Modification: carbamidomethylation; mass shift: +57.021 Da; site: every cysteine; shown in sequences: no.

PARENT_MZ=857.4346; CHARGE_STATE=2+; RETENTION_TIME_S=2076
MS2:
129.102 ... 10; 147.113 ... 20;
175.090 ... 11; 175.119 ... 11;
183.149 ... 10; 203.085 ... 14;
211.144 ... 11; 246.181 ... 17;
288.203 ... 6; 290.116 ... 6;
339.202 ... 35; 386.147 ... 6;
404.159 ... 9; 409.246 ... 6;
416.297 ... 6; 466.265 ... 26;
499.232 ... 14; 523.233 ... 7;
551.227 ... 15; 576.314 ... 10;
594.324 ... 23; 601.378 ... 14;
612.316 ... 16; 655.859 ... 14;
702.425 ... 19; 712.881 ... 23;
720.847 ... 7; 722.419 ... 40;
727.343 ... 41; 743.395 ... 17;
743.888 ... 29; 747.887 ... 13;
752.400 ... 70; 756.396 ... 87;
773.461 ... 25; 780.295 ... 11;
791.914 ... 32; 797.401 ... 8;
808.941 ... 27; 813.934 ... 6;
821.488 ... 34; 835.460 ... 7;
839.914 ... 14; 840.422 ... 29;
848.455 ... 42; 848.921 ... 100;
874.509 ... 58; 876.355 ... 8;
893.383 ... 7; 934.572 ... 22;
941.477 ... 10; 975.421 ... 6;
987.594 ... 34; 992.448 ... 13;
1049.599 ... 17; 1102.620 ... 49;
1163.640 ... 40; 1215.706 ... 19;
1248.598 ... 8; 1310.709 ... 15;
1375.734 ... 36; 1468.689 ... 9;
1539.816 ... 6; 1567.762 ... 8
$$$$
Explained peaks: 848.921 = prec-NH3++, 756.396 = y13++, 722.419 = y6, 1163.640 = y10, 821.488 = y7, 791.914 = y14++, 466.265 = y4, 594.324 = y5, 712.881 = y12++, 934.572 = y8, 147.113 = y1, 246.181 = y2, 1049.599 = y9, 1310.709 = y11, 551.227 = b5, 203.085 = b2, 655.859 = y11++, 747.887 = y13-NH3++, 992.448 = b9, 780.295 = b7, 175.090 = a2, 129.102 = y1-H2O, 1468.689 = b13, 404.159 = b4, 1248.598 = b11, 876.355 = b8-NH3, 1567.762 = b14, 523.233 = a5, 893.383 = b8, 975.421 = b9-NH3, 409.246 = y3, 386.147 = b4-H2O, 290.116 = b3
Candidates:
* MASNFNDIVKQGYVK	very high, 99%
Modified residues: none; Precursor error: -0.6 ppm; Explained intensity: 50%; Bond coverage: 14 of 14; Observed mass: 1712.855 Da

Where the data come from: Conditions of this sample: run type: standard. Spectra were acquired by HCD fragmentation. Sample: chemically synthesised peptides.